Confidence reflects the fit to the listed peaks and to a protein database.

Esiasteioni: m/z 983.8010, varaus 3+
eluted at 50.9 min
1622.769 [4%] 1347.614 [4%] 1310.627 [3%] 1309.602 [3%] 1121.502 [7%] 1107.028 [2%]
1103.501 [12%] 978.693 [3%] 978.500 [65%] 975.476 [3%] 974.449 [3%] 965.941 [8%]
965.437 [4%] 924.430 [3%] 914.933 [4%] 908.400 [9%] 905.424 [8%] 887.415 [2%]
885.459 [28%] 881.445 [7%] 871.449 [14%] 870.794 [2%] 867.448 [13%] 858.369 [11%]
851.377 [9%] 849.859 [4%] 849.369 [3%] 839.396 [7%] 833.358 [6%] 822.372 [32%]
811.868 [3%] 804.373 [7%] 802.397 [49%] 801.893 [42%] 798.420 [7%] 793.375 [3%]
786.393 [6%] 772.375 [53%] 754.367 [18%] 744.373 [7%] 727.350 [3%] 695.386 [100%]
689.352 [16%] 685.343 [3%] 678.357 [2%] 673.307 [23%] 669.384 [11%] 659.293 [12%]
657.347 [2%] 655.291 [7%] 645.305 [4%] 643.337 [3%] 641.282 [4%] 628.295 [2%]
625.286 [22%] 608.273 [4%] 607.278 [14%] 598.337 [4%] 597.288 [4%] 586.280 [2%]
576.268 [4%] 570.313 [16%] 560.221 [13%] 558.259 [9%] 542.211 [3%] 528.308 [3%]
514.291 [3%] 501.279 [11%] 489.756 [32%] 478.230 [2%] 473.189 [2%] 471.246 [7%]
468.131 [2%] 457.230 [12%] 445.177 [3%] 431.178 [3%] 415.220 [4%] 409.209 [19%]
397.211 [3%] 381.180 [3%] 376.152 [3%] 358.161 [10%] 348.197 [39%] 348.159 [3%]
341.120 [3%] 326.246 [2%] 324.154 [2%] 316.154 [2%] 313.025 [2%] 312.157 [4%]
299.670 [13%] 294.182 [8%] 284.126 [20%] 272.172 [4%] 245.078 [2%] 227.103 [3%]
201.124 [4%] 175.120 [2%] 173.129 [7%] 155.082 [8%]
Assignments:
mz,ion
175.120,y1
501.279,y5
598.337,y6
299.670,y6++
695.386,y7
348.197,y7++
881.445,y9
978.500,y10
489.756,y10++
1309.602,y13
801.893,y16++
914.933,y18++
376.152,b3
576.268,b5
689.352,b6
804.373,b7
905.424,b8
1121.502,b10
1347.614,b12
678.357,y7-NH3
793.375,y16-NH3++
445.177,b4-H2O
558.259,b5-H2O
887.415,b8-H2O
974.449,b9-H2O
1103.501,b10-H2O
1622.769,b15-H2O
348.159,a3
155.082,internal PG
173.129,internal SL-CO
201.124,internal SL
227.103,internal EP
284.126,internal EPG
294.182,internal PPV
312.157,internal PVD
324.154,internal PEP
381.180,internal PGEP
409.209,internal PPVD
431.178,internal VDSE
478.230,internal PGEPP
625.286,internal PPVDSE
802.397,y16++ isotope
Top candidate: N(deam)PYSLLDTSEPEPPVDSEPGEPPPASAR
ID confidence: confident
Modified residues: deamidation on N1
Share of listed intensity explained: 56%
Cleavages seen: 14 of 27
Protein match: RNA-binding protein FXR2 (FXR2, P51116)
Location: 517-544
Organism: Homo sapiens

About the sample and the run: The origin of the sample is Homo sapiens. Frag. method: HCD.